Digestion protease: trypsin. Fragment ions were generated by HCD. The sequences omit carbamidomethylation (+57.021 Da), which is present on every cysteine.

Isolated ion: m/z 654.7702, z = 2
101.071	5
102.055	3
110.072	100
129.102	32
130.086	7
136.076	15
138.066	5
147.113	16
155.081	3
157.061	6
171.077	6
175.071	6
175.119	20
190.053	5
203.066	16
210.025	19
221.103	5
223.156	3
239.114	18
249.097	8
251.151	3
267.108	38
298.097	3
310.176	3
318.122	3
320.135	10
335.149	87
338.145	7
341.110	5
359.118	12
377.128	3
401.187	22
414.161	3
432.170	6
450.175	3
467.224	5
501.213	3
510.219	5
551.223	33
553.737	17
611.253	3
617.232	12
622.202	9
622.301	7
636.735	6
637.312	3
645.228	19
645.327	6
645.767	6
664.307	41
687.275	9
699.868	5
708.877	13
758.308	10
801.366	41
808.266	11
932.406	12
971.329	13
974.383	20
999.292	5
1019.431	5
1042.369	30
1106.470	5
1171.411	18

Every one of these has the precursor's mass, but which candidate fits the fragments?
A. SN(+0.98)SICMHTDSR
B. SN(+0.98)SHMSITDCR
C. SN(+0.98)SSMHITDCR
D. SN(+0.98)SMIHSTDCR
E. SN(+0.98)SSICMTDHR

Option C. For the b and y ions, the match counts are 7 for A, 14 for B, 18 for C, 12 for D and 9 for E.

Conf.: 99%
Fragment annotation:
110.072  imm(H)
175.071  a2
175.119  y1
203.066  b2
223.156  internal HI-CO
251.151  internal HI
318.122  y2-NH3
335.149  y2
359.118  b4-H2O
377.128  b4
401.187  y6²⁺
432.170  y3-H2O
450.175  y3
467.224  internal HITD
501.213  y8-H2O²⁺
510.219  y8²⁺
551.223  y4
553.737  y9²⁺
611.253  y10²⁺
617.232  a6
645.228  b6
645.767  prec-H2O²⁺
664.307  y5
758.308  b7
801.366  y6
932.406  y7
974.383  b9
1019.431  y8
1106.470  y9